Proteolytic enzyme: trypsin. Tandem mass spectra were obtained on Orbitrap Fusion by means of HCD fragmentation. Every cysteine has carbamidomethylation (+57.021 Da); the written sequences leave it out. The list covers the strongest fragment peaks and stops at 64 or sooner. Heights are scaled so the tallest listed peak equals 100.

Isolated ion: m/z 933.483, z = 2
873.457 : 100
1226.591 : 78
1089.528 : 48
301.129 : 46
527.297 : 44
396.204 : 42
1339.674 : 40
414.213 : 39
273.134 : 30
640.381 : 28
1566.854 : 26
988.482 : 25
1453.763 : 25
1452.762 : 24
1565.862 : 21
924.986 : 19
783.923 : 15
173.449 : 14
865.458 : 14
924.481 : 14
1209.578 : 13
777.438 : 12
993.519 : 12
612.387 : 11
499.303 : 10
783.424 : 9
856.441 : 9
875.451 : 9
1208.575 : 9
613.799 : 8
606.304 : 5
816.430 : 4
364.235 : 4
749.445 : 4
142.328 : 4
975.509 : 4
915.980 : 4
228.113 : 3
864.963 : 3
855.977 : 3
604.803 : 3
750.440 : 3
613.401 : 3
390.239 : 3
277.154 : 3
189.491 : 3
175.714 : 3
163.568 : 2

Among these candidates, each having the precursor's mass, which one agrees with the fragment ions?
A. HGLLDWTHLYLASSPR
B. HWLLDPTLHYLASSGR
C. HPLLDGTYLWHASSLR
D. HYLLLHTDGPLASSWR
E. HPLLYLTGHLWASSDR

D, peptide HYLLLHTDGPLASSWR. Matched b and y ions by option: 1 for A, 1 for B, 3 for C, 17 for D and 2 for E.

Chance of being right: 0.99
Matched peaks: y5 = 606.304, y7 = 816.430, y8 = 873.457, y9 = 988.482, y10 = 1089.528, y11 = 1226.591, y11++ = 613.799, y12 = 1339.674, y13 = 1452.762, y14++ = 783.424, y15++ = 864.963, b2 = 301.129, b3 = 414.213, b4 = 527.297, b5 = 640.381, b6 = 777.438, b8 = 993.519, y11-H2O = 1208.575, b3-H2O = 396.204, b8-H2O = 975.509, a2 = 273.134, a4 = 499.303, a5 = 612.387, a6 = 749.445, p-H2O++ = 924.481, YL internal = 277.154, LLH internal = 364.235, YLL internal = 390.239, y14++ 13C = 783.923, p-H2O++ 13C = 924.986, y11-H2O 13C = 1209.578, y13 13C = 1453.763